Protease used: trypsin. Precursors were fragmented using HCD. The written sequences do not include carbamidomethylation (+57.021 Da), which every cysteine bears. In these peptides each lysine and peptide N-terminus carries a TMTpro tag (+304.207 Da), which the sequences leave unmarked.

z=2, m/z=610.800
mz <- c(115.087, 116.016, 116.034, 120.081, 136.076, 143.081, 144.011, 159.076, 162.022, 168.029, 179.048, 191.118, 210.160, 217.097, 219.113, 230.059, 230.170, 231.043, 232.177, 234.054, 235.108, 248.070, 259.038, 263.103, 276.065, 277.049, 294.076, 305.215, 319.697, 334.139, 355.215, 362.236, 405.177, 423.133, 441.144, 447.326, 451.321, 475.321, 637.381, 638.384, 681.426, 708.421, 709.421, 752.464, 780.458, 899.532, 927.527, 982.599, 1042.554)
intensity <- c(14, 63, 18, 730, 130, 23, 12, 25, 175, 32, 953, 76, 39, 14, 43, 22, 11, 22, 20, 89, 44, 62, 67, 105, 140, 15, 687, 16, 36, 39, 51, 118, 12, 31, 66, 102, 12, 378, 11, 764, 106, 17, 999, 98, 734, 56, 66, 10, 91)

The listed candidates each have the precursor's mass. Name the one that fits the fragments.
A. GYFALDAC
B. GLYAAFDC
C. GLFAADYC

Option B, GLYAAFDC.

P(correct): 99%
Fragment matches:
709.421 → b4
179.048 → y1
638.384 → b3
780.458 → b5
120.081 → Imm-F
294.076 → y2
475.321 → b2
276.065 → y2-H2O
136.076 → Imm-Y
362.236 → b1
681.426 → a4
263.103 → internal FD
447.326 → a2
752.464 → a5
1042.554 → b7
191.118 → internal AF-CO
441.144 → y3
927.527 → b6
899.532 → a6
235.108 → internal YA
219.113 → internal AF
334.139 → internal AFD
423.133 → y3-H2O
143.081 → internal AA
305.215 → cleaved tag
115.087 → internal AA-CO
405.177 → internal AAFD